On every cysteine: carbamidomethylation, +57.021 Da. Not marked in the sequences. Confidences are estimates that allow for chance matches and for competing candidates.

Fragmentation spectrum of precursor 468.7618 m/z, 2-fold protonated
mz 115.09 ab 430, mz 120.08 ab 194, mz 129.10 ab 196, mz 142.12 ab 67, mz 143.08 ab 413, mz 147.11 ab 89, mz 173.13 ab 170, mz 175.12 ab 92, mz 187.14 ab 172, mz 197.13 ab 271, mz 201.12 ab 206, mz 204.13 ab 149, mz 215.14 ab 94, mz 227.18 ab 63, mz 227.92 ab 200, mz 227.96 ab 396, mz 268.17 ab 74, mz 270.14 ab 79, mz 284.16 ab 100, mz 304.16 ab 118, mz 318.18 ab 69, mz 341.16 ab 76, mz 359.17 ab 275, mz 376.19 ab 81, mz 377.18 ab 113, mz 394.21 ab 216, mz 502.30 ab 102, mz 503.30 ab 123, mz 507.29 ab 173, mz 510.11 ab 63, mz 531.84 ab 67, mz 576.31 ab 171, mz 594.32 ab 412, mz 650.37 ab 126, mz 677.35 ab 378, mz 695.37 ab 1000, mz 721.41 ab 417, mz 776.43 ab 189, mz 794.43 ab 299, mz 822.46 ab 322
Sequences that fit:
* AAVTSLW[Trp->Kynurenin]GK (prob. 90%)
Mods: oxidation to kynurenine on W7; Calculated monoisotopic mass: 935.5076 Da; Error: +1.5 ppm; Matched intensity: 57%; Backbone bonds with an ion: 7 of 8; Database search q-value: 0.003; Observed mass: 935.509 Da
Fragment annotation: y1 (147.11), y2 (204.13), y3 (394.21), y4 (507.29), y5 (594.32), y6 (695.37), y7 (794.43), b2 (143.08), y1-H2O (129.10), y3-NH3 (377.18), y5-H2O (576.31), y6-H2O (677.35), y7-H2O (776.43), a2 (115.09), internal VT-CO (173.13), internal VT (201.12), internal LW[Trp->Kynurenin] (304.16)

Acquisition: Species listed for the study: Mus musculus and Heterocephalus glaber. Conditions of this sample: extract: in-gel tryptic digest. The protease used was trypsin. Spectra were recorded on Orbitrap Exploris 480 using HCD fragmentation.